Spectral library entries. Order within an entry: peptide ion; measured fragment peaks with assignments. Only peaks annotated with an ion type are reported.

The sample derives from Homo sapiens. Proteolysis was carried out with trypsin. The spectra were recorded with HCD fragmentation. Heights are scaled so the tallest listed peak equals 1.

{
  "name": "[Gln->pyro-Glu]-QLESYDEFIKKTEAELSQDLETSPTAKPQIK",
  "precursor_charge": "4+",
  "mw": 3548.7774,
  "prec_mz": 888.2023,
  "masses": [129.1020, 147.1127, 197.1284, 199.0714, 201.1232, 217.0820, 225.1229, 226.1181, 329.1821, 331.1248, 339.2023, 354.1664, 357.1754, 398.2404, 423.1870, 441.1982, 441.7739, 485.3099, 495.1703, 535.8120, 586.2500, 613.4025, 684.4426, 719.2898, 785.4944, 882.5389, 897.9224, 969.5745, 995.3938, 1070.6287, 1071.6293, 1119.5261, 1199.6688],
  "heights": [0.265, 0.185, 0.224, 0.165, 0.086, 0.096, 0.168, 0.095, 0.087, 0.087, 0.174, 0.253, 0.138, 0.233, 0.245, 0.201, 0.571, 0.729, 0.160, 0.194, 0.142, 0.137, 0.161, 0.122, 0.195, 1.000, 0.094, 0.281, 0.095, 0.161, 0.164, 0.534, 0.248],
  "ann": ["y1-H2O", "y1", "a2", "int. ES-H2O", "int. LS", "int. ES", "b2", "int. PQ", "int. LSQ", "int. SQD", "int. PQI", "b3", "int. QDL", "int. PTAK", "b4-H2O", "b4", "y8²⁺", "y4", "int. ESYD", "y10²⁺", "b5-H2O", "y5", "y6", "b6", "y7", "y8", "b15²⁺", "y9", "b8", "y10", "y10 isotope", "b19²⁺", "y11"]
}
Confidence: 99%

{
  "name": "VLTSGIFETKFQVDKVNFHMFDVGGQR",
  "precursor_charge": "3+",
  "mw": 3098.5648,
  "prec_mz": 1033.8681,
  "masses": [175.1200, 185.1653, 213.1604, 303.1791, 314.2084, 359.1940, 417.2218, 440.2505, 458.2650, 516.2917, 523.7462, 571.3447, 631.3193, 654.3040, 767.8873, 768.3873, 778.3885, 909.4269, 929.4729, 930.4438, 963.1533, 1012.4987, 1027.8768, 1046.4888, 1076.5514, 1096.0811, 1127.0692, 1193.5562, 1265.1366, 1292.6471, 1307.5957, 1308.5981, 1321.6644, 1350.1901, 1393.7059, 1406.6699, 1444.2302, 1534.7607, 1535.7589],
  "heights": [0.239, 0.631, 0.560, 0.217, 0.203, 0.150, 0.227, 0.223, 0.288, 1.000, 0.182, 0.186, 0.198, 0.158, 0.407, 0.455, 0.469, 0.678, 0.220, 0.233, 0.599, 0.423, 0.261, 0.545, 0.166, 0.159, 0.315, 0.225, 0.589, 0.164, 0.398, 0.446, 0.167, 0.228, 0.233, 0.187, 0.424, 0.125, 0.175],
  "ann": ["y1", "a2", "b2", "y2", "b3", "int. ETK", "y4", "b5-H2O", "b5", "y5", "y9²⁺", "b6", "y6", "y11²⁺", "y13²⁺", "y13²⁺ isotope", "y7", "y8", "y24³⁺", "y16-NH3²⁺", "y25³⁺", "y17²⁺", "prec-H2O³⁺", "y9", "y18²⁺", "b19²⁺", "y19²⁺", "y10", "y21²⁺", "b22²⁺", "y11", "y11 isotope", "y22²⁺", "y23²⁺", "y24²⁺", "y12", "y25²⁺", "y13", "y13 isotope"]
}
Confidence: 99%